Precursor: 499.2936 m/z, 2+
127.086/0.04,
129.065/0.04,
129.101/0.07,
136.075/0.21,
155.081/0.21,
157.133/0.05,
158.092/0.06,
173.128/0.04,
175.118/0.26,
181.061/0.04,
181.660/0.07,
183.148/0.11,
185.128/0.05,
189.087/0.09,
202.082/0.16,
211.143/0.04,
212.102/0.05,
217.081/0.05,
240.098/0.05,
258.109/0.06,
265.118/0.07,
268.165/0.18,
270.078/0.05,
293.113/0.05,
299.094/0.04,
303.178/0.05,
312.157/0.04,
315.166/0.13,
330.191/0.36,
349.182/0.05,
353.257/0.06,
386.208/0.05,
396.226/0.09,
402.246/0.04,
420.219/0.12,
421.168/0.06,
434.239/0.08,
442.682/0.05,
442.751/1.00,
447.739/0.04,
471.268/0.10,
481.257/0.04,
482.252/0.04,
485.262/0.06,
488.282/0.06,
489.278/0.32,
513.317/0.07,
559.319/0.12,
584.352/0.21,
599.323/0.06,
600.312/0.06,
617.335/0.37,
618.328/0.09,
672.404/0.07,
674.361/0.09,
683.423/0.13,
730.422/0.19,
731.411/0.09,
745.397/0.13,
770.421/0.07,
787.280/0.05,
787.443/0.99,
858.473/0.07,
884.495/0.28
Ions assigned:
175.118 y1 +R
303.178 y2 +Q
402.246 y3 +V
489.278 y4 +S
617.335 y5 +Q
730.422 y6 +L
787.443 y7 +G
884.495 y8 +P
442.751 y8^2
211.143 b2 +LP
268.165 b3 +G
158.092 y1-17
471.268 y4-18
599.323 y5-18
600.312 y5-17
770.421 y7-17
434.239 y8-17^2
183.148 a2
127.086 internal PG-28
155.081 internal PG
315.166 internal QSV
396.226 internal PGLQ
Candidate: LPGLQSVQR 0.99
Modifications: none | Formula: C43H76N14O13 | Monoisotopic mass: 996.5716 Da | Bonds covered: 8 of 8 | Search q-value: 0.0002 | Residues the ladder does not order: none

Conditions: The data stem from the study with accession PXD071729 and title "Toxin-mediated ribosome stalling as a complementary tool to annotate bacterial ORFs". The sample under study is from Mycobacterium tuberculosis H37Rv. Peptides were produced with trypsin as the protease. Run on Orbitrap Eclipse.